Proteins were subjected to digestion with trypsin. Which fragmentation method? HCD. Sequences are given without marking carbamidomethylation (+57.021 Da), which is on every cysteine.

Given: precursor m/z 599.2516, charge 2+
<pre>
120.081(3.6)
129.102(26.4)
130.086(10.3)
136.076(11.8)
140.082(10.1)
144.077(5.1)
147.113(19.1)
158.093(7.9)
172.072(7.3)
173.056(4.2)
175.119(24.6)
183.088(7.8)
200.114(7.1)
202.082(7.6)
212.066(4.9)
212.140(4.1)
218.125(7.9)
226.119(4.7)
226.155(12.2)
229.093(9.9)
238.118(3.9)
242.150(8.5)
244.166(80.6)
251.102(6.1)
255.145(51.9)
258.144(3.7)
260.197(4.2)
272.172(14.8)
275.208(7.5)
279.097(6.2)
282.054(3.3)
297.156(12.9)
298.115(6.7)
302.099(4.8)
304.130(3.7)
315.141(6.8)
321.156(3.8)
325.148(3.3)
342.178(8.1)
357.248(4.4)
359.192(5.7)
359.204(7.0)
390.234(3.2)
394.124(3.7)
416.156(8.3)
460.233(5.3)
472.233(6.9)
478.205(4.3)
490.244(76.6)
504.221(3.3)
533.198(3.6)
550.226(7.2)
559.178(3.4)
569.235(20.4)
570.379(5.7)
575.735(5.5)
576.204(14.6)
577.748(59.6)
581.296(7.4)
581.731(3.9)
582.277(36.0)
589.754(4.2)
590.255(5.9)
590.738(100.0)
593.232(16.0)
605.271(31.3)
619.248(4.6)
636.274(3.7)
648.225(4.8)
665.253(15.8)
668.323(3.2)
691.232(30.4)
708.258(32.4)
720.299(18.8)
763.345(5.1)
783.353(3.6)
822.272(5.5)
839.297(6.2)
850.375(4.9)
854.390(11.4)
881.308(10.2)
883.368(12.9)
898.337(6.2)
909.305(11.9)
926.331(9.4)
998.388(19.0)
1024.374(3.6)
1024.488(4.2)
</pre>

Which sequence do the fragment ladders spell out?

In neutral form, the 2+ precursor at m/z 599.2516 has a mass of 1196.489 Da.

y ladder as read from the C-terminus, with water plus a proton (19.018) as the base:
y1 175.119: +156.101 = R
y2 272.172: +97.053 = P
y3 359.204: +87.032 = S
y4 490.244: +131.040 = M
y5 605.271: +115.027 = D
y6 720.299: +115.028 = D
y7 883.368: +163.069 = Y
y8 998.388: +115.020 = D
What is left from the last y ion to MH+: 199.11 = maybe A + Q; order not shown

b series, read from the N-terminus, starting from a proton (1.007):
b(n) 200.114: +199.107 = maybe A + Q; order not shown
b(n) 315.141: +115.027 = D
b(n) 478.205: +163.064 = Y
b(n) 593.232: +115.027 = D
b(n) 708.258: +115.026 = D
b(n) 839.297: +131.039 = M
b(n) 926.331: +87.034 = S
The gap from the last b ion to the whole peptide (MH+, less water) is 253.15, which corresponds to maybe P + R; order not shown

Partial sequence: <199.107>DYDDMSPR.

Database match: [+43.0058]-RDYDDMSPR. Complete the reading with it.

The gap of 199.107 is [+43.0058]-R, calculated 199.107.
Total: 1196.488 Da calculated, 1196.489 Da from the precursor.

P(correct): 0.99
Peaks accounted for:
175.119 → y1 +R
272.172 → y2 +P
359.204 → y3 +S
490.244 → y4 +M
605.271 → y5 +D
720.299 → y6 +D
883.368 → y7 +Y
998.388 → y8 +D
200.114 → b1 +[+43.0058]-R
315.141 → b2 +D
478.205 → b3 +Y
593.232 → b4 +D
708.258 → b5 +D
839.297 → b6 +M
926.331 → b7 +S
158.093 → y1-NH3
255.145 → y2-NH3
342.178 → y3-NH3
472.233 → y4-H2O
298.115 → b2-NH3
576.204 → b4-NH3
691.232 → b5-NH3
822.272 → b6-NH3
909.305 → b7-NH3
898.337 → a7
590.738 → precursor-NH3++
251.102 → internal DY-CO
279.097 → internal DY
394.124 → internal DYD
136.076 → imm Y